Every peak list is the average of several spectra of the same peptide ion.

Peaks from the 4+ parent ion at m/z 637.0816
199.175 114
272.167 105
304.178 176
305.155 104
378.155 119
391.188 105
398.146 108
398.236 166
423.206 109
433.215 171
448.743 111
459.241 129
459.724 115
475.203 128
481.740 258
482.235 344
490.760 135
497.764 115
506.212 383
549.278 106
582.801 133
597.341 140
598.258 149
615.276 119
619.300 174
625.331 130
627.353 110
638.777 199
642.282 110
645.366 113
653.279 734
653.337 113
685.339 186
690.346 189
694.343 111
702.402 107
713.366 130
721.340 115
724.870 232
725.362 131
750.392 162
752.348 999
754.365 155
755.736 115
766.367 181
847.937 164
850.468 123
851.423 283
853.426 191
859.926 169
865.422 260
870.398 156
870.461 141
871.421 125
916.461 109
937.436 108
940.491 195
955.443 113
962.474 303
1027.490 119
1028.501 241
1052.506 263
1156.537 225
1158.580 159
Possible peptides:
* VQGITSEIGNAHQLFVVVFDTDR (0.90)
Theoretical neutral mass: 2544.2973 Da
Explained intensity: 29%
Backbone bonds with an ion: 7 of 22
Labelled peaks: 391.188 (y3+), 506.212 (y4+), 653.279 (y5+), 752.348 (y6+), 851.423 (y7+), 549.278 (y9++), 398.236 (b4+), 724.870 (b14++), 847.937 (b16++), 725.362 (b14++ isotope)

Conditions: organism=Zea mays. Peptide fragmentation: CID.